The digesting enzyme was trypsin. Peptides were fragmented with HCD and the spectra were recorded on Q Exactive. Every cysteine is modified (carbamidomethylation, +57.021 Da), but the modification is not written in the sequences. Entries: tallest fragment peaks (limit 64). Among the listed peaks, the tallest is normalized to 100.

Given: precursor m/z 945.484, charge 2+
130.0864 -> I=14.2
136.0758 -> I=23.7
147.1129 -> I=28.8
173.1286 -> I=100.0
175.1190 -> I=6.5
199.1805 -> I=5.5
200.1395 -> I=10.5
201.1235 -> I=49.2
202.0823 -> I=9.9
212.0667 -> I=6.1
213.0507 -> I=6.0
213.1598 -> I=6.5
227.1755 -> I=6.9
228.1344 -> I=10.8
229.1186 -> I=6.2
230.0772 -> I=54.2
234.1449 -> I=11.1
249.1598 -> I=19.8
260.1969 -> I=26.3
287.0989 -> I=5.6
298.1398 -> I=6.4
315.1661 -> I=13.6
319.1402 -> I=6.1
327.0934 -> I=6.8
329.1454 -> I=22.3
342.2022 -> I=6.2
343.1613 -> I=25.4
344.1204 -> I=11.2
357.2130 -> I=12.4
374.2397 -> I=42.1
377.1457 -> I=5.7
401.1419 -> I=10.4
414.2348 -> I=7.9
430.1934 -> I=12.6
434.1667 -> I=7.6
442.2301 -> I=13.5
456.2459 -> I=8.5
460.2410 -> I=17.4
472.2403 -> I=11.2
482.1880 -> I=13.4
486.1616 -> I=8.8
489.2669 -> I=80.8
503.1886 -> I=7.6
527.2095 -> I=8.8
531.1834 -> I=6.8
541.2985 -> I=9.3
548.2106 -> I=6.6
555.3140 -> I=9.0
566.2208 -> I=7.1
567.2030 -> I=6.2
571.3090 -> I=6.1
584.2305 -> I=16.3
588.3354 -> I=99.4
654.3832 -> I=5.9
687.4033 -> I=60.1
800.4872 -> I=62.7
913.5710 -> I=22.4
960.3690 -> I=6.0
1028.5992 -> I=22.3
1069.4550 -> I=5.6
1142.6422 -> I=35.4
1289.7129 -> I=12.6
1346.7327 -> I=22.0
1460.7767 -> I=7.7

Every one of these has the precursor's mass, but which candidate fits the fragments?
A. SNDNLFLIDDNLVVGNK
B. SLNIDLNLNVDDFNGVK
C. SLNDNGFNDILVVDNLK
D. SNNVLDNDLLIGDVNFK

Best fit: C

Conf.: high
Fragment ions: 173.13: a2 | 588.34: y5 | 489.27: y4 | 800.49: y7 | 687.40: y6 | 230.08: internal ND | 201.12: b2 | 374.24: y3 | 1142.64: y10 | 147.11: y1 | 260.20: y2 | 343.16: internal LND | 913.57: y8 | 329.15: internal VDN | 1028.60: y9 | 1346.73: y12 | 584.23: b6-NH3 | 130.09: y1-NH3 | 315.17: b3 | 442.23: internal VDNL | 430.19: b4 | 1289.71: y11 | 357.21: y3-NH3 | 344.12: internal NDN | 472.24: y4-NH3 | 228.13: internal LN | 200.14: internal LN-CO | 401.14: internal NDNG | 202.08: internal ND-CO | 527.21: b5-NH3 | 456.25: internal NDIL | 1460.78: y13 | 434.17: internal DNGF | 227.18: internal IL | 213.16: internal LV | 298.14: b3-NH3 | 342.20: internal DIL | 229.12: internal DI | 571.31: y5-NH3 | 319.14: internal NGF | 960.37: b9-NH3 | 377.15: internal FND | 287.10: internal DNG | 199.18: internal IL-CO